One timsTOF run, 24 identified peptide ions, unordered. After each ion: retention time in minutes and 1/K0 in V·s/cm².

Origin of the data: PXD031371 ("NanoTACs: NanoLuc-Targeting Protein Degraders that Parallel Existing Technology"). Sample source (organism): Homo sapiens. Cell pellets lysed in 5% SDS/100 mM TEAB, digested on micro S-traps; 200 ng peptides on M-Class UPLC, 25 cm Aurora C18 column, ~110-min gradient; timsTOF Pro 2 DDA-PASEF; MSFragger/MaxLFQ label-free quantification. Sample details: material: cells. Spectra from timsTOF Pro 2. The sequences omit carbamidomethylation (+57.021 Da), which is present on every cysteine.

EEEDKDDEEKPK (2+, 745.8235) RT 11.0 min; 1/K0 = 0.961
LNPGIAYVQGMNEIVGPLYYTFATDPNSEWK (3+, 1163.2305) RT 116.4 min; 1/K0 = 1.130
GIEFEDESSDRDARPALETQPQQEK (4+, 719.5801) RT 60.2 min; 1/K0 = 0.921
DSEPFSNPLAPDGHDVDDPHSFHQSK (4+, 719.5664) RT 69.5 min; 1/K0 = 0.927
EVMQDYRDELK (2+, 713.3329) RT 54.0 min; 1/K0 = 0.973
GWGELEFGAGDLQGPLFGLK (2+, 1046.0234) RT 111.1 min; 1/K0 = 1.179
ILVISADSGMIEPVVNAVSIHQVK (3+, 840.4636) RT 101.8 min; 1/K0 = 1.074
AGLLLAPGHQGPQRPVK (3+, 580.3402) RT 47.9 min; 1/K0 = 0.841
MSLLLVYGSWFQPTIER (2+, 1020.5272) RT 112.9 min; 1/K0 = 1.176
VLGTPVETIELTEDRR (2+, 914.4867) RT 75.9 min; 1/K0 = 1.097
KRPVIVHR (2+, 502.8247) RT 10.9 min; 1/K0 = 0.812
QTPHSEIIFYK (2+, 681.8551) RT 55.0 min; 1/K0 = 0.955
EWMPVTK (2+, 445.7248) RT 52.7 min; 1/K0 = 0.815
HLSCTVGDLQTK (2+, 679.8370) RT 41.4 min; 1/K0 = 0.940
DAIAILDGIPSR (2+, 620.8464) RT 92.4 min; 1/K0 = 0.902
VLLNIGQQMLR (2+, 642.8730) RT 87.9 min; 1/K0 = 0.934
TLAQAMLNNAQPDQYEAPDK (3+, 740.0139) RT 79.4 min; 1/K0 = 0.876
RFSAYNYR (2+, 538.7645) RT 38.3 min; 1/K0 = 0.855
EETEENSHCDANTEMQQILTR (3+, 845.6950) RT 68.0 min; 1/K0 = 0.929
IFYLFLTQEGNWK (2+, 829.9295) RT 105.4 min; 1/K0 = 1.043
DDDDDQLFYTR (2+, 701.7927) RT 70.0 min; 1/K0 = 0.934
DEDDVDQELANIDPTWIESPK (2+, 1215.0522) RT 104.7 min; 1/K0 = 1.232
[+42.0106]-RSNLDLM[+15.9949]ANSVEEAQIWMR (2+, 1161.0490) RT 96.5 min; 1/K0 = 1.295
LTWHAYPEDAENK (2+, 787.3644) RT 54.4 min; 1/K0 = 1.015